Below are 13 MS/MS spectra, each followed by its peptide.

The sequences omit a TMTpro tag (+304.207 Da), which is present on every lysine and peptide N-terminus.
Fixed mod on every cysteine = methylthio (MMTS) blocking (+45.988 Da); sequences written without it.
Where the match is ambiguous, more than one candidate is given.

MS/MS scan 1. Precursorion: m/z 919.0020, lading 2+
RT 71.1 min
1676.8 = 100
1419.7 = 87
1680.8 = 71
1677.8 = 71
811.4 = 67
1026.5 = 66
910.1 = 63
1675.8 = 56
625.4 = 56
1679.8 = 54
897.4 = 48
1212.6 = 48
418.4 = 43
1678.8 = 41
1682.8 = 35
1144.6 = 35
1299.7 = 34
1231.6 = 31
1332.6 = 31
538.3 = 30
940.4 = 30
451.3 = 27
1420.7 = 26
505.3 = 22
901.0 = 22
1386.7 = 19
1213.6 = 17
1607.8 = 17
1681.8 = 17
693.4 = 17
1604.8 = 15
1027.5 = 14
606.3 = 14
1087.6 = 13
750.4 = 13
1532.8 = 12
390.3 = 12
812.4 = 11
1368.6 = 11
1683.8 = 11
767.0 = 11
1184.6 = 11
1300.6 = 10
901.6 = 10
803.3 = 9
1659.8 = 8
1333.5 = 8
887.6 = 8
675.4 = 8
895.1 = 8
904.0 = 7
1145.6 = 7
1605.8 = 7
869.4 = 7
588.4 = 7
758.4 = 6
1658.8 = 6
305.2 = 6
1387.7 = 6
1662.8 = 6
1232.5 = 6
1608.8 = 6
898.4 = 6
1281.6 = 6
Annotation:
y1 +K	451.3
y2 +S	538.3
y3 +S	625.4
y4 +W	811.4
y5 +E	940.4
y6 +F	1087.6
y7 +G	1144.6
y8 +S	1231.6
y9 +T	1332.6
y10 +S	1419.7
b1 +L	418.4
b2 +S	505.3
b3 +T	606.3
b4 +S	693.4
b5 +G	750.4
b6 +F	897.4
b7 +E	1026.5
b8 +W	1212.6
b9 +S	1299.7
b10 +S	1386.7
b3-H2O	588.4
b4-H2O	675.4
b9-H2O	1281.6
b10-H2O	1368.6
a1	390.3
a6	869.4
a8	1184.6
precursor-H2O²⁺	910.1
y4 iso1	812.4
b6 iso1	898.4
b7 iso1	1027.5
y7 iso1	1145.6
y8 iso1	1232.5
b9 iso1	1300.6
y9 iso1	1333.5
b10 iso1	1387.7
y10 iso1	1420.7
Shortlist:
1) LSTSGFEWSSK (near certain)

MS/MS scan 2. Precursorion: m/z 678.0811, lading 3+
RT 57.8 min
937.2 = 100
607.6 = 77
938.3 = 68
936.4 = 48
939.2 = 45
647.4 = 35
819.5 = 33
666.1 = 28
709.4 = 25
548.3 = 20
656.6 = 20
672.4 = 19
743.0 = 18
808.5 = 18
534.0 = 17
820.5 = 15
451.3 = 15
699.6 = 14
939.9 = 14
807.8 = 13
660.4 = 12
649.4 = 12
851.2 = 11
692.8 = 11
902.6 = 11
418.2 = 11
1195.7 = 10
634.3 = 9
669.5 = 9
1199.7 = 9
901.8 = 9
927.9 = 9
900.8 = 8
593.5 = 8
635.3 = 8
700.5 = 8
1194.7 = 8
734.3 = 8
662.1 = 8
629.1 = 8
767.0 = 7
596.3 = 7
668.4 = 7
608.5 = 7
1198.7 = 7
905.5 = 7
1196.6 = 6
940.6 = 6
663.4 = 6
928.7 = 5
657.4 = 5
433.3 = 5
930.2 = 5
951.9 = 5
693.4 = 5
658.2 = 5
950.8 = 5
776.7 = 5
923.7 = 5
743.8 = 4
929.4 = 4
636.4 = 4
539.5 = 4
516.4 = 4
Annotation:
y1 +K	451.3
y2 +P	548.3
y5 +PSS	819.5
b1 +I	418.2
b3 +SE	634.3
b4²⁺ +K	534.0
b5²⁺ +F	607.6
b7²⁺ +PS	699.6
b8²⁺ +S	743.0
y1-H2O	433.3
b5-H2O	1195.7
b6-H2O²⁺ or b6-NH3²⁺	647.4
precursor-H2O³⁺	672.4
y5 iso1	820.5
b5-H2O iso1	1196.6
Shortlist:
1) ISEKFPSSPK (near certain)

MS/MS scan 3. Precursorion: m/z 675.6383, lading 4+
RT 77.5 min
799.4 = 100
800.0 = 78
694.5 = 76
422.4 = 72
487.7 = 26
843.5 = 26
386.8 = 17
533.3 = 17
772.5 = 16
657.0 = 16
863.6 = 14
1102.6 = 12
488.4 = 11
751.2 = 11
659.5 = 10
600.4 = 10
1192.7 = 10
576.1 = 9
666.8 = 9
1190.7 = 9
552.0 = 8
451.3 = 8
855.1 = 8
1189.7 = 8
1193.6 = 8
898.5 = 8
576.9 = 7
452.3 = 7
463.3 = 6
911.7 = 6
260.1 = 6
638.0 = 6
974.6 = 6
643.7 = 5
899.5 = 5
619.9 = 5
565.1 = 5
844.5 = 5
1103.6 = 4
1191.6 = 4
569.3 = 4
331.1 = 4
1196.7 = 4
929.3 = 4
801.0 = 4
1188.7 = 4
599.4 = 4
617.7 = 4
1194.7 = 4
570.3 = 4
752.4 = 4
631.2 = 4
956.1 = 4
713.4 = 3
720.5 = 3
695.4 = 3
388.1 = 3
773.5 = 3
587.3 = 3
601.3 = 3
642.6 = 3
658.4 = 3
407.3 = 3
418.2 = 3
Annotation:
y13²⁺	694.5
y14²⁺ +I	751.2
y15²⁺ +P	799.4
y15³⁺	533.3
y16²⁺ +Q	863.6
y16³⁺	576.1
y17²⁺ +M	929.3
b1 +I	418.2
b3 +QL	659.5
b4 +I	772.5
b4²⁺	386.8
b5 +A	843.5
b5²⁺	422.4
b6 +M	974.6
b7 +Q	1102.6
b8²⁺ +P	600.4
b9²⁺ +I	657.0
b4 iso1	773.5
b5 iso1	844.5
b7 iso1	1103.6
Shortlist:
1) IQLIAMQPIPAPPVQRPSPADR (near certain)

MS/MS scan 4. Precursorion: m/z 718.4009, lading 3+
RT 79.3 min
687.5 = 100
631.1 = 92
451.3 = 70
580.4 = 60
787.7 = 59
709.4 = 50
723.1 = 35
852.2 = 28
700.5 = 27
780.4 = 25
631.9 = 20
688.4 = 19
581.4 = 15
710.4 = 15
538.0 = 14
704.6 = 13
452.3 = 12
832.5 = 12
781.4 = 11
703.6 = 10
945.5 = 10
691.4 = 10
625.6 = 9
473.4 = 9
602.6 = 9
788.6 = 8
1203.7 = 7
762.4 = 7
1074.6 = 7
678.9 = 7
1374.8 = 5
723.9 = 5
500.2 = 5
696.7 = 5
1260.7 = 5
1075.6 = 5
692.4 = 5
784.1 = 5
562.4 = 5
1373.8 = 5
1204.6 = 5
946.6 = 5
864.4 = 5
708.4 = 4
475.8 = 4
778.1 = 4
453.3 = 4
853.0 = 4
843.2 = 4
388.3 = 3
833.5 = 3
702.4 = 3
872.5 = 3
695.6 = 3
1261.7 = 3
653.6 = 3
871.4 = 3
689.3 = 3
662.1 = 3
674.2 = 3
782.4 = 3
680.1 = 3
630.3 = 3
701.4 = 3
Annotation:
y1 +K	451.3
y2 +E	580.4
y3 +E	709.4
y4 +A	780.4
y6²⁺ +GL	475.8
b5	832.5
b6 +L	945.5
b6²⁺	473.4
b7 +E	1074.6
b7²⁺	538.0
b8 +E	1203.7
b8²⁺	602.6
b9 +G	1260.7
b9²⁺	631.1
b10 +L	1373.8
b10²⁺	687.5
b11²⁺ +A	723.1
b12²⁺ +E	787.7
b13²⁺ +E	852.2
y3-H2O	691.4
y4-H2O	762.4
y1 iso1	452.3
y2 iso1	581.4
y3 iso1	710.4
y4 iso1	781.4
b5 iso1	833.5
b6 iso1	946.6
b7 iso1	1075.6
b8 iso1	1204.6
b9 iso1	1261.7
Shortlist:
1) VADLELEEGLAEEK (near certain)

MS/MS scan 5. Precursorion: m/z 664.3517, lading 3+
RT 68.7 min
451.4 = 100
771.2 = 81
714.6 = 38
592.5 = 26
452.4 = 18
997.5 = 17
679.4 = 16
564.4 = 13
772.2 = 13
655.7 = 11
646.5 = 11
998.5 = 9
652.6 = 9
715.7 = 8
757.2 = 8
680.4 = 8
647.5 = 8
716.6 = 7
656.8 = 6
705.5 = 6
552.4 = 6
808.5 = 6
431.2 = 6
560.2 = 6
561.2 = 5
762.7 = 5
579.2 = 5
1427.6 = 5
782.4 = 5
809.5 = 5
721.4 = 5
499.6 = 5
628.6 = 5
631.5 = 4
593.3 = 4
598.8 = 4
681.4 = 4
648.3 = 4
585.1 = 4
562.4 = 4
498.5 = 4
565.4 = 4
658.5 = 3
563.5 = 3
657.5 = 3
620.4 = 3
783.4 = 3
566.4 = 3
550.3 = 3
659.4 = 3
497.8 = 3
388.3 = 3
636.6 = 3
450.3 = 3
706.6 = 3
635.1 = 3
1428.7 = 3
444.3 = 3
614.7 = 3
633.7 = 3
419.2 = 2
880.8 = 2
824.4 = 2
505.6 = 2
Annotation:
y1 +K	451.4
y2 +I	564.4
y3 +D	679.4
y4 +E	808.5
y5²⁺ +W	497.8
y8²⁺ +TSQ	655.7
b4	782.4
b6 +SQ	997.5
b7²⁺ +W	592.5
b9 +ED	1427.6
b9²⁺	714.6
b10²⁺ +I	771.2
y1 iso1	452.4
y2 iso1	565.4
y3 iso1	680.4
b4 iso1	783.4
b6 iso1	998.5
b9 iso1	1428.7
Shortlist:
1) NFDTSQWEDIK (near certain)

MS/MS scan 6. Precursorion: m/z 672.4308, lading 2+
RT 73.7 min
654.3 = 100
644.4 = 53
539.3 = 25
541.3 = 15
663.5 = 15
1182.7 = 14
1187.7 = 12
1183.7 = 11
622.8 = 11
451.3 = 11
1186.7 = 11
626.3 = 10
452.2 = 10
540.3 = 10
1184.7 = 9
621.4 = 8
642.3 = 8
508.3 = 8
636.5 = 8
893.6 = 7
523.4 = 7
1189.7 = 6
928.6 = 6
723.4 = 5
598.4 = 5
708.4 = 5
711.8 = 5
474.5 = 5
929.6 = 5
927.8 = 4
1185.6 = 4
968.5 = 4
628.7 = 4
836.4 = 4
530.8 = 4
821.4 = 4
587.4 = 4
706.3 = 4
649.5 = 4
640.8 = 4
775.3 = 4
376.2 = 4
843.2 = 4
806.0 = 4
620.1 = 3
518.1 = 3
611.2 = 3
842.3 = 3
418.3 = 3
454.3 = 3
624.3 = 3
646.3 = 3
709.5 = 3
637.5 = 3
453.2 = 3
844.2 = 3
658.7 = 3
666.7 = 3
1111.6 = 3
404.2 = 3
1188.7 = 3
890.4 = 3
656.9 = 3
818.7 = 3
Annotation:
y1 +K	451.3
y2 +G	508.3
y3 +L	621.4
y4 +S	708.4
b1 +A	376.2
b2 +F	523.4
b3 +L	636.5
b4 +S	723.4
b6 +LG	893.6
precursor-H2O²⁺	663.5
b3 iso1	637.5
y4 iso1	709.5
Shortlist:
1) AFLSLGK (very likely)

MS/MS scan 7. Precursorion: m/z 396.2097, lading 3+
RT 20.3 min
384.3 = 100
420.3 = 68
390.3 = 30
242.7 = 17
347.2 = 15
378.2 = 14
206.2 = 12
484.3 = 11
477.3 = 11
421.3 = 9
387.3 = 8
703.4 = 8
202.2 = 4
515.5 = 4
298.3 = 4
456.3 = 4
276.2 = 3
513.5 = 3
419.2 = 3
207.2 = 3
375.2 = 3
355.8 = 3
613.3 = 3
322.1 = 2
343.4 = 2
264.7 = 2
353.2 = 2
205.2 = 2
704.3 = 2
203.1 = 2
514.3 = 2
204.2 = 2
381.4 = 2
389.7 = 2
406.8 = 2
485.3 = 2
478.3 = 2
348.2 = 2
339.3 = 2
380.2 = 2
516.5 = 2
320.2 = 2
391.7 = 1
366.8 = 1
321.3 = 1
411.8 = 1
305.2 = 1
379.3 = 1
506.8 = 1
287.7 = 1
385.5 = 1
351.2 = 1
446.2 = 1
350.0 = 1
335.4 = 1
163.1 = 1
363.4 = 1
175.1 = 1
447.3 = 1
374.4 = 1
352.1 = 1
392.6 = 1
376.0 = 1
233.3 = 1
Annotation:
y2 +TR	276.2
y3 +A	347.2
y4 +H	484.3
y4²⁺	242.7
y5 +E	613.3
y6²⁺ +P	355.8
y7²⁺ +G	384.3
b1 +D	420.3
b2 +G	477.3
b4 +PE	703.4
b6²⁺ +HA	456.3
y7-H2O²⁺	375.2
precursor-H2O³⁺	390.3
b1 iso1	421.3
b2 iso1	478.3
y4 iso1	485.3
b4 iso1	704.3
Shortlist:
1) DGPEHATR (near certain)

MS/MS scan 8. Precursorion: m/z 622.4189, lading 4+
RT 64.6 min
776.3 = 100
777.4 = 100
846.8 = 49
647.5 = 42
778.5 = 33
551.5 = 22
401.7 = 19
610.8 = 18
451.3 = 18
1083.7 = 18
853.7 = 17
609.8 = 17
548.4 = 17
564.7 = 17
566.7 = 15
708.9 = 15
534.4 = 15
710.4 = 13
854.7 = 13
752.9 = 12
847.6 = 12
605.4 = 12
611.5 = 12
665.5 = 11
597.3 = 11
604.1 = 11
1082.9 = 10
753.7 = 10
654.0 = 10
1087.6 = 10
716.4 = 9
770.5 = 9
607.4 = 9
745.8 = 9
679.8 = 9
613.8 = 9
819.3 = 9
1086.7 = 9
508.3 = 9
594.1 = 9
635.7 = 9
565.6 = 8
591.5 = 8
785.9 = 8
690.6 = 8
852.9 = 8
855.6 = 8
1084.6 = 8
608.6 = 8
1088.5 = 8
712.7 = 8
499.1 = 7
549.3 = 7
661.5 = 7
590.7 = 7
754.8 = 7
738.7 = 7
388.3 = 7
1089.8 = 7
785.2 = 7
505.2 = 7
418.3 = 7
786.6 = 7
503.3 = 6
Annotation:
y1 +K	451.3
y3²⁺ +LK	499.1
y4²⁺ +A	534.4
y6²⁺ +LL	647.5
y9²⁺ +QSQ	819.3
y10³⁺ +K	690.6
b1 +L	418.3
b5²⁺	597.3
b6²⁺ +L	654.0
b7²⁺ +L	710.4
Shortlist:
1) LKQSQLLALKK (very likely)

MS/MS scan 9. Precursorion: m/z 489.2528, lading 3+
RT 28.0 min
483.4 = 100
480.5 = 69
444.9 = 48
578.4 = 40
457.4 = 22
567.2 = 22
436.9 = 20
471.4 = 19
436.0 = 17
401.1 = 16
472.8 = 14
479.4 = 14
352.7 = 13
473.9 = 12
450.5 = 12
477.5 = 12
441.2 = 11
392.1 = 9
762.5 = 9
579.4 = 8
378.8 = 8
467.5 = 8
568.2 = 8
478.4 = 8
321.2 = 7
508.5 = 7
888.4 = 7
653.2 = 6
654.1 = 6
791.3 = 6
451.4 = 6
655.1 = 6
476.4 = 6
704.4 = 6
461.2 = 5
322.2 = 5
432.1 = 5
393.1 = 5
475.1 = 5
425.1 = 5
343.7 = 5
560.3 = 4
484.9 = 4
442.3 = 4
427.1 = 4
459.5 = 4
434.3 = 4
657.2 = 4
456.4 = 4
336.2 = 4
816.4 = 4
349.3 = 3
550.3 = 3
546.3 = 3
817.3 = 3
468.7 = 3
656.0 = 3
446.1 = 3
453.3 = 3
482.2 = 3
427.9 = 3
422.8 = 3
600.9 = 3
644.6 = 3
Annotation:
y3 +SSR	349.3
y4 +M	480.5
y5 +S	567.2
y6 +H	704.4
y6²⁺	352.7
y7 +S	791.3
y8 +P	888.4
y8²⁺	444.9
b1 +S	392.1
b2 +S	479.4
b3 +V	578.4
b5 +PS	762.5
b6²⁺ +H	450.5
b2-H2O	461.2
b6-H2O²⁺	441.2
precursor-H2O³⁺	483.4
y5 iso1	568.2
b3 iso1	579.4
Shortlist:
1) SSVPSHSMSSR (near certain)

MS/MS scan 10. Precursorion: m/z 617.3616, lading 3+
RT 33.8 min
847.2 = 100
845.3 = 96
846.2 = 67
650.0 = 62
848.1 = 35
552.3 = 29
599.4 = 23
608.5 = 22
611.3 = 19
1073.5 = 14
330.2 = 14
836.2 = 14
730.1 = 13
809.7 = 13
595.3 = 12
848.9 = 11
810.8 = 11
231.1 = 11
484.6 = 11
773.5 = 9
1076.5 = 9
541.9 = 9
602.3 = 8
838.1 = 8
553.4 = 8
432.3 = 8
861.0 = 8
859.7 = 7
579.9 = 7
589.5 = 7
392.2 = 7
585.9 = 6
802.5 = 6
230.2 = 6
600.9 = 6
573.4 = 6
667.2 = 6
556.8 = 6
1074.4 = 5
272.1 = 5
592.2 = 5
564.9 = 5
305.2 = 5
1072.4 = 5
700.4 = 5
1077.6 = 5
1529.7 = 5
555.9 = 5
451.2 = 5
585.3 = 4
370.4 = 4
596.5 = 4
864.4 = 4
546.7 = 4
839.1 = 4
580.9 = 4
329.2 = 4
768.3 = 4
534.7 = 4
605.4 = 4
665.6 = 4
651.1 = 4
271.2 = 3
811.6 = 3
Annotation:
y1 +K	451.2
y2 +T	552.3
y4 +TD	768.3
y5²⁺ +K	600.9
y6²⁺ +E	665.6
y7²⁺ +E	730.1
b1 +S	392.2
b4²⁺ +EEK	541.9
b6²⁺ +TD	650.0
b7²⁺ +T	700.4
precursor-H2O³⁺	611.3
y2 iso1	553.4
Shortlist:
1) SEEKTDTK (near certain)

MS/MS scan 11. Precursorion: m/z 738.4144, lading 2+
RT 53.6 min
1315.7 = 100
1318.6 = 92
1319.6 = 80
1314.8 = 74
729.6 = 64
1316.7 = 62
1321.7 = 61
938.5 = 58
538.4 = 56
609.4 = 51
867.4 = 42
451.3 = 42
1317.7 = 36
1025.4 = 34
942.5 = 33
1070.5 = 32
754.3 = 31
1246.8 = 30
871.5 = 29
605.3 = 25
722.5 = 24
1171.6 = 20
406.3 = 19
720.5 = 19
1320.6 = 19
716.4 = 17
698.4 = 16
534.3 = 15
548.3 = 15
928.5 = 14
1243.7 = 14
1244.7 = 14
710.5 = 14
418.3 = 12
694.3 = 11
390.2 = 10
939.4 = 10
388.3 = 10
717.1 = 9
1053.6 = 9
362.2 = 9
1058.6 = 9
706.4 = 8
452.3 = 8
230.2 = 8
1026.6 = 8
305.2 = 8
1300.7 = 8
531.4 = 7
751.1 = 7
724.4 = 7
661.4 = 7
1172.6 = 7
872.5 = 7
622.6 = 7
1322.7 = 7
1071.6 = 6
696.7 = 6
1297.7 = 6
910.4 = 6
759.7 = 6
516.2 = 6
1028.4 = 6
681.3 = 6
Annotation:
y1 +K	451.3
y2 +S	538.4
y3 +A	609.4
y4 +L	722.5
y5 +C	871.5
y6 +A	942.5
y7 +Q	1070.5
b1 +T	406.3
b2 +Q	534.3
b3 +A	605.3
b4 +C	754.3
b5 +L	867.4
b6 +A	938.5
b7 +S	1025.4
y7-NH3	1053.6
b2-H2O	516.2
a6	910.4
precursor-H2O²⁺	729.6
y1 iso1	452.3
y5 iso1	872.5
b6 iso1	939.4
b7 iso1	1026.6
y7 iso1	1071.6
Shortlist:
1) TQACLASK (near certain)

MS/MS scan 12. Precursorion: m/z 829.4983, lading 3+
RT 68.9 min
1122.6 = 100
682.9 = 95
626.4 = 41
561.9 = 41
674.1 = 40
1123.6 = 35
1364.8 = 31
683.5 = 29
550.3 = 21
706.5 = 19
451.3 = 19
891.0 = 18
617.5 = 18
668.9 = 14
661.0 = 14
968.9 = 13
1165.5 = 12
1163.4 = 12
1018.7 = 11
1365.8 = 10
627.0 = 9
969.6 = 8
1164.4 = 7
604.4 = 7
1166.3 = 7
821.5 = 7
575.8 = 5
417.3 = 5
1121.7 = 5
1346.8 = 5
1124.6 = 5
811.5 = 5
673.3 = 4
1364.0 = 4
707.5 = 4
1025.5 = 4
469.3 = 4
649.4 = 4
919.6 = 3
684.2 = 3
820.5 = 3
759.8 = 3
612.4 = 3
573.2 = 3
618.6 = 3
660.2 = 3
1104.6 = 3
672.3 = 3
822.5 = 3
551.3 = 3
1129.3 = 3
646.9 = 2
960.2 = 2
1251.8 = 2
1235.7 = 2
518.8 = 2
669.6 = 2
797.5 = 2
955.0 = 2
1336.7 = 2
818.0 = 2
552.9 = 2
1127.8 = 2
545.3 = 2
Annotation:
y1 +K	451.3
y2 +V	550.3
y3 +V	649.4
y4 +G	706.5
y5 +D	821.5
y7 +GF	1025.5
y8 +P	1122.6
y8²⁺	561.9
y9 +I	1235.7
y10 +T	1336.7
y10²⁺	668.9
b3²⁺ +KAE	469.3
b4²⁺ +V	518.8
b5²⁺ +N	575.8
b6 +T	1251.8
b6²⁺	626.4
b7 +I	1364.8
b7²⁺	682.9
b11²⁺	891.0
b13²⁺ +GV	968.9
b6-H2O²⁺	617.5
b7-H2O	1346.8
b7-H2O²⁺	674.1
b14²⁺ or b4-H2O	1018.7
y2 iso1	551.3
y4 iso1	707.5
y5 iso1	822.5
y8 iso1	1123.6
b7 iso1	1365.8
Shortlist:
1) KAEVNTIPGFDGVVK (near certain)

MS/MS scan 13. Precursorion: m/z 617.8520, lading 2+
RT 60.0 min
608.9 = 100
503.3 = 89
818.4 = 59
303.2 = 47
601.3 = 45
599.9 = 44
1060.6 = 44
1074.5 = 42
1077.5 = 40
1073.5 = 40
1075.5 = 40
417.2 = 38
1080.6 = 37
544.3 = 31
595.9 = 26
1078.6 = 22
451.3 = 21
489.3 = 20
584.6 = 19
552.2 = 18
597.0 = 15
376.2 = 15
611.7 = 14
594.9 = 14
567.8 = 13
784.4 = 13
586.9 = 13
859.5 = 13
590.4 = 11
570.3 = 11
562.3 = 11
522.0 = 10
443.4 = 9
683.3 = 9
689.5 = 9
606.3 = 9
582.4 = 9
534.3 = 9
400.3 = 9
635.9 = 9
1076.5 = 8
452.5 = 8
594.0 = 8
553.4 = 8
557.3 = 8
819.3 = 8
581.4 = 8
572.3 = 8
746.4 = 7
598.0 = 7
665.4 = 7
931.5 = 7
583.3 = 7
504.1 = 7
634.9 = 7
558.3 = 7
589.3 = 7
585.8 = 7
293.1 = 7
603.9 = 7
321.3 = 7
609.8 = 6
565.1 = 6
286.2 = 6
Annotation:
y3 +LER	417.2
y6 +EAE	746.4
y7 +L	859.5
b1 +A	376.2
b2 +L	489.3
b4 +EA	689.5
b5 +E	818.4
b6 +L	931.5
b7 +E	1060.6
y2-H2O	286.2
a3	590.4
precursor-H2O²⁺	608.9
b5 iso1	819.3
Shortlist:
1) ALEAELER (very likely)

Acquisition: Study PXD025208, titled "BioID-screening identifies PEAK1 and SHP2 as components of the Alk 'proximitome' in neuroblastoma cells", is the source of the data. Organism(s): Homo sapiens. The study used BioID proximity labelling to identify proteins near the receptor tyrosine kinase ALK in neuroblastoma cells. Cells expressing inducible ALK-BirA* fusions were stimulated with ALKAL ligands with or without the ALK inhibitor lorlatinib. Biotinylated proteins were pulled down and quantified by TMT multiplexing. Streptavidin pull-down of biotinylated proteins, on-bead LysC/trypsin digestion, TMTpro 16-plex labelling, high-pH reversed-phase fractionation into 5 fractions; nanoLC C18 on Orbitrap Fusion Lumos, SPS-MS3 reporter quantitation. The sample: strain: neuroblastoma cell line expressing inducible ALK-BirA*; material: cells; extract: streptavidin pull-down of biotinylated proteins. Proteins were subjected to digestion with trypsin. Run on Orbitrap Fusion Lumos, fragmented with CID. Low-resolution MS/MS; allow 0.5 m/z on fragment masses.